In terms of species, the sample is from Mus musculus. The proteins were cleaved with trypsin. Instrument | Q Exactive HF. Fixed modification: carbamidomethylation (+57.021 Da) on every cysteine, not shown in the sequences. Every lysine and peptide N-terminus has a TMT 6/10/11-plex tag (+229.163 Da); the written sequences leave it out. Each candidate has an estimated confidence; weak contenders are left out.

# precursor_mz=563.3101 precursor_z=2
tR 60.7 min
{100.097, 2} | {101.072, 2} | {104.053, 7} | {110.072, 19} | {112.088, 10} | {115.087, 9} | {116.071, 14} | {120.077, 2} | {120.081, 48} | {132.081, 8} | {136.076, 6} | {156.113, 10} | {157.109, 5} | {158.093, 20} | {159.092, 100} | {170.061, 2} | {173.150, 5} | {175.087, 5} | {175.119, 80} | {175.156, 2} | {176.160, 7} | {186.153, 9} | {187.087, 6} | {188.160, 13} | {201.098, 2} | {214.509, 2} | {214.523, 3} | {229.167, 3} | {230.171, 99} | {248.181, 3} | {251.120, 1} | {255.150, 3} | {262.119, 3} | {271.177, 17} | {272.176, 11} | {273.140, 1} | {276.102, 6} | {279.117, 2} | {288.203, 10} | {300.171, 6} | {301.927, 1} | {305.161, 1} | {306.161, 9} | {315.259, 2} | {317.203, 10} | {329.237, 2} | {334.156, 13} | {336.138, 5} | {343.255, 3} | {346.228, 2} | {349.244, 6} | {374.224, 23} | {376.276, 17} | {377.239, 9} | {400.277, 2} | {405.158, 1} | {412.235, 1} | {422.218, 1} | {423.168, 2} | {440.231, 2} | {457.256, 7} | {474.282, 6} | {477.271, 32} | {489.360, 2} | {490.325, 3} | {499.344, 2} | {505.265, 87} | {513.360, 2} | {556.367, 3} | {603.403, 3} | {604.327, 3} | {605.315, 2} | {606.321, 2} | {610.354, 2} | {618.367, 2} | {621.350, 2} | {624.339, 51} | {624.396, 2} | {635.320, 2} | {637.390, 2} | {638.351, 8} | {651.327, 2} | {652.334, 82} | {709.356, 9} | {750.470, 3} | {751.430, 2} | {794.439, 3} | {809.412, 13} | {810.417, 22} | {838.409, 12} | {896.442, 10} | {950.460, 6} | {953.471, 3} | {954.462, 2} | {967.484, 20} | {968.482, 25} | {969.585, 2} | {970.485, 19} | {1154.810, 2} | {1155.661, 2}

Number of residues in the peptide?
7 residues long.

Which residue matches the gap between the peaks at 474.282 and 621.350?
A difference of 147.068 is observed; it matches phenylalanine (F), residue mass 147.068.

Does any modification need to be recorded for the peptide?
Modifications to report: none.

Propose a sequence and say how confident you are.
SGMFWLR (99%)

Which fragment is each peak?
104.053 Imm-M; 112.088 Imm-R-NH3; 120.081 Imm-F; 157.109 y1-H2O; 158.093 y1-NH3; 159.092 Imm-W; 175.119 y1; 230.171 whole tag; 251.120 internal MF-CO; 271.177 y2-NH3; 272.176 internal WL-CO; 279.117 internal MF; 288.203 y2; 300.171 internal WL; 306.161 internal FW-CO; 317.203 b1; 334.156 internal FW; 336.138 internal GMF; 346.228 a2; 374.224 b2; 457.256 y3-NH3; 474.282 y3; 477.271 a3; 505.265 b3; 604.327 y4-NH3; 621.350 y4; 624.339 a4; 652.334 b4; 809.412 y6; 810.417 a5; 838.409 b5

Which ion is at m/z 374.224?
Assignment for m/z 374.224: b2, i.e. the first 2 residues (SG), charge 1+.